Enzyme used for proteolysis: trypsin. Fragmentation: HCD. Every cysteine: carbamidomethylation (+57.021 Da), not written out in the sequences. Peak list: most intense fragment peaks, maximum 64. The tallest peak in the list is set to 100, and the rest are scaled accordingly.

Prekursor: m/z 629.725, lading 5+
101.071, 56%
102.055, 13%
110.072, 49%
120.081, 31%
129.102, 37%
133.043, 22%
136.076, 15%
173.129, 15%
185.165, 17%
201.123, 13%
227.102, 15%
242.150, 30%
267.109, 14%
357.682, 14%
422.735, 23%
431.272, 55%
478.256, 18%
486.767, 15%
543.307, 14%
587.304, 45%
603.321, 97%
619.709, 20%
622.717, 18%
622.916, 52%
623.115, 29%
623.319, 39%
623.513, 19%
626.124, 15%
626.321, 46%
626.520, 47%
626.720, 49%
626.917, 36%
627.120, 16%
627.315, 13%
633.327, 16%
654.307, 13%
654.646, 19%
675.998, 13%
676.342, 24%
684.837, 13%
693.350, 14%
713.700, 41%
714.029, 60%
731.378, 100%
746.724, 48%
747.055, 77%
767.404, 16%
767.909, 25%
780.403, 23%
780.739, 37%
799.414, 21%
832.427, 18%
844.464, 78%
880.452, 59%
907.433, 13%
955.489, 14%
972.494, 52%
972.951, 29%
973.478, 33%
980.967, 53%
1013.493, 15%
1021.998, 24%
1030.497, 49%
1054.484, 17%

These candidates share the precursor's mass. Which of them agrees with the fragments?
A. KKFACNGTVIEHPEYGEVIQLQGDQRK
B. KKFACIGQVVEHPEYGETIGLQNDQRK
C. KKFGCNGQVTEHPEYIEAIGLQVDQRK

A, i.e. KKFACNGTVIEHPEYGEVIQLQGDQRK. Match counts for b and y ions: 21 for A, 3 for B and 2 for C.

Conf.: 99%
Peak annotations: 101.071 is imm Q, 102.055 is imm E, 110.072 is imm H, 120.081 is imm F, 129.102 is b2^2, 133.043 is imm C(cam), 136.076 is imm Y, 173.129 is int. TV-28, 201.123 is int. TV, 227.102 is int. PE, 242.150 is int. IQ, 267.109 is int. EH, 357.682 is y6-17^2, 422.735 is y7^2, 431.272 is y3, 478.256 is y8-17^2, 486.767 is y8^2, 543.307 is y9^2, 587.304 is y15^3, 603.321 is y5, 626.124 is precursor-18^5, 626.321 is precursor-17^5, 626.520 is precursor-17^5+i, 626.720 is precursor-17^5+2i, 626.917 is precursor-17^5+3i, 654.307 is b17^3, 654.646 is b17^3+i, 675.998 is y17^3, 684.837 is b12-17^2, 693.350 is b12^2, 713.700 is y18^3, 714.029 is y18^3+i, 731.378 is y6, 746.724 is y19^3, 747.055 is y19^3+i, 767.404 is y13^2, 767.909 is y13^2+i, 780.403 is y20^3, 780.739 is y20^3+i, 799.414 is y21^3, 844.464 is y7, 880.452 is y15^2, 955.489 is y8-17, 980.967 is b17^2, 1013.493 is y17^2, 1030.497 is b18^2